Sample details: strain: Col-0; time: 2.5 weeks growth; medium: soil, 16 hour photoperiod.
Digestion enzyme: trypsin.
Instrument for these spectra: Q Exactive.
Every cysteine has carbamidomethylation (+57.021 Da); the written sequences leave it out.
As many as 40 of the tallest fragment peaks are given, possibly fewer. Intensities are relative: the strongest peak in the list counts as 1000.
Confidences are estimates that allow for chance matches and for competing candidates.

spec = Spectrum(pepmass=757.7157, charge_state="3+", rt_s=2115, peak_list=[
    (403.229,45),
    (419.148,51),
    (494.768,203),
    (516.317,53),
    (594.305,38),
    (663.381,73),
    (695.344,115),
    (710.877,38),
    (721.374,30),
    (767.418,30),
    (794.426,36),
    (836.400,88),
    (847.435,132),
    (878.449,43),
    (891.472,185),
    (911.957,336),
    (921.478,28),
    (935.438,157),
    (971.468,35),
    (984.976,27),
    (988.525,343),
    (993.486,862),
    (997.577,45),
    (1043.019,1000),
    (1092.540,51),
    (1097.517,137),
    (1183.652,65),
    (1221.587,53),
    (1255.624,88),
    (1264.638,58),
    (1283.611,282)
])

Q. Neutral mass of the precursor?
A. Computed: 2270.125 Da. Method: (m/z − 1.00728) × 3.

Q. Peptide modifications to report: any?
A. None to report.

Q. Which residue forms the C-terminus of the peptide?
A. The residue is arginine (R).

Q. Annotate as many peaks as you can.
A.
m/z 494.768: y9^2+
m/z 594.305: y5
m/z 695.344: y6
m/z 710.877: y12^2+
m/z 767.418: y13^2+
m/z 794.426: y7
m/z 847.435: y14^2+
m/z 891.472: y8
m/z 911.957: y15^2+
m/z 984.976: y16-17^2+
m/z 988.525: y9
m/z 993.486: y16^2+
m/z 1043.019: y17^2+
m/z 1092.540: y18^2+
m/z 1255.624: a10
m/z 1264.638: y11
m/z 1283.611: b10

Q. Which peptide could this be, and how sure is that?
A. SVVYECLRFEPPVTAQYGR
Certainty: 99%

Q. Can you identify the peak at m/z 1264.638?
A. The ion y11 accounts for m/z 1264.638: the last 11 residues (FEPPVTAQYGR), charge 1+.